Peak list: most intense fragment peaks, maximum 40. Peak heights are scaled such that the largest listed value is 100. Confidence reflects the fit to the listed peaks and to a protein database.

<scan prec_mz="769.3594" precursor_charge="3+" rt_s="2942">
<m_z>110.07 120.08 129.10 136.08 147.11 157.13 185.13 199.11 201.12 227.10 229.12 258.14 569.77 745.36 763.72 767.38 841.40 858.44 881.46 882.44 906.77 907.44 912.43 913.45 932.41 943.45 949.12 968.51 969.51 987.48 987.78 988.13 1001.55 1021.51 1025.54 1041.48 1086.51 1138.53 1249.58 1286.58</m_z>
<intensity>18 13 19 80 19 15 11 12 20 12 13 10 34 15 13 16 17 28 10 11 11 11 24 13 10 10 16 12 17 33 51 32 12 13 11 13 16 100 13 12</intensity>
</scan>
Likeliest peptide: LADQLGM(ox)LYM(ox)PEADTTYVDK
Probability correct: 0.90
Other contenders: -
Elemental formula: C100H156N22O36S2
Theoretical neutral mass: 2305.0494 Da
Mass error: +3.0 ppm
Matched intensity: 50%
Cleavages seen: 9 of 19
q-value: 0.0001
Observed mass: 2305.056 Da
Order taken from the database: L1-A2, D3-M7, D14-D19
What each peak is: 129.10 [y1-18], 136.08 [Imm-Y], 147.11 [y1], 157.13 [a2], 185.13 [b2], 199.11 [internal-PE-28], 227.10 [internal-PE], 569.77 [y10(2+)], 745.36 [b7], 841.40 [y7], 858.44 [b8], 912.43 [y8], 1021.51 [b9], 1041.48 [y9], 1138.53 [y10]

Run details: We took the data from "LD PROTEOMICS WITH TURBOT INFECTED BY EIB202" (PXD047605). Sampled organism(s): Scophthalmus maximus. Recorded for this sample: material: liver lipid droplets; time: 48 hours post-injection; treatment: PBS injection (control). The protein sample was treated with trypsin for digestion. Instrument: Q Exactive HF (fragmentation by HCD).